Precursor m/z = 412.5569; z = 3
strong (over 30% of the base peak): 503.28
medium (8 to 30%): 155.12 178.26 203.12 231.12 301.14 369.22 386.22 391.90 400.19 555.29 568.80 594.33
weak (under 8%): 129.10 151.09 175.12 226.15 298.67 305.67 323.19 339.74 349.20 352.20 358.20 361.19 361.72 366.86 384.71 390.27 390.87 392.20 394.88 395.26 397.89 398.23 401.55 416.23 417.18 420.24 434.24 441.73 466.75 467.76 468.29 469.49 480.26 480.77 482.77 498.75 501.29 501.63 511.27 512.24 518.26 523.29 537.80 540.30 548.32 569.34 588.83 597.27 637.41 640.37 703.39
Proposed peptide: VMADPKGKAYR (near certain, 99%)
Formula: C54H90N16O15S | Theoretical neutral mass: 1234.6492 Da | Intensity explained: 41% | Bonds covered: 7 of 10 | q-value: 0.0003 | From protein: Distal membrane-arm assembly complex protein 1 (DMAC1, Q96GE9) | Residues: 104-114
Fragment matches:
mz,ion
175.12,y1
203.12,a2
226.15,internal PK
231.12,b2
361.72,y6^2+
417.18,b4
467.76,y8^2+
503.28,y9^2+
568.80,y10^2+
594.33,y5

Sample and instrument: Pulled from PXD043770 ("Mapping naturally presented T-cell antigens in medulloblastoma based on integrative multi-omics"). The sample comes from Homo sapiens. Conditions of this sample: material: brain tumor tissue; clinical group: medulloblastoma; extract: HLA class I immunoprecipitation (W6/32). No digest: the peptides were measured without adding a protease. The measurements used Orbitrap Fusion Lumos as the mass spectrometer and CID for fragmentation.